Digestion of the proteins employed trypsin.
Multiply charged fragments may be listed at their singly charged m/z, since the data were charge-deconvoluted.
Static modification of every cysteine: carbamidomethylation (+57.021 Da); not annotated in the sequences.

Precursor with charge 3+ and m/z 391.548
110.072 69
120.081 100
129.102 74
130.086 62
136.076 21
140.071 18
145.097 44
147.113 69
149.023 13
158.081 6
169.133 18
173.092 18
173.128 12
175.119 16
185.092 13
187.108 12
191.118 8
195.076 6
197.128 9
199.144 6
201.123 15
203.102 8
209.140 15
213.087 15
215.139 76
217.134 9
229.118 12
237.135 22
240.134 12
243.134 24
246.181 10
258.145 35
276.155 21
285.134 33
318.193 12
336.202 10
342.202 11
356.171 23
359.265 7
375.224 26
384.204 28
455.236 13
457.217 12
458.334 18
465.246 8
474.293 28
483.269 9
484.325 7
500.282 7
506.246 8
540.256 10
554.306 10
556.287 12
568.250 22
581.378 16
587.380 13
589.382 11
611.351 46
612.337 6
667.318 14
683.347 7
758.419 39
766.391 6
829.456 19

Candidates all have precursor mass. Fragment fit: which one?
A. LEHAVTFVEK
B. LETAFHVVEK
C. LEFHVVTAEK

B fits best. In terms of matched b and y ions, the counts are 4 for A, 8 for B and 3 for C.

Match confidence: 0.99
Annotation: y1 147.11; y2 276.16; y3 375.22; y4 474.29; y5 611.35; y6 758.42; y7 829.46; b2 243.13; y1-H2O 129.10; y1-NH3 130.09; y2-H2O 258.15; a2 215.14; int TA-CO 145.10; int TA 173.09; int VV 199.14; int VE-CO 201.12; int HV-CO 209.14; int VE 229.12; int HV 237.14; int FH 285.13; int HVV 336.20; int AFH 356.17; int FHV 384.20; int TAFH 457.22; int HVVE 465.25; int FHVV 483.27; Imm-H 110.07; Imm-F 120.08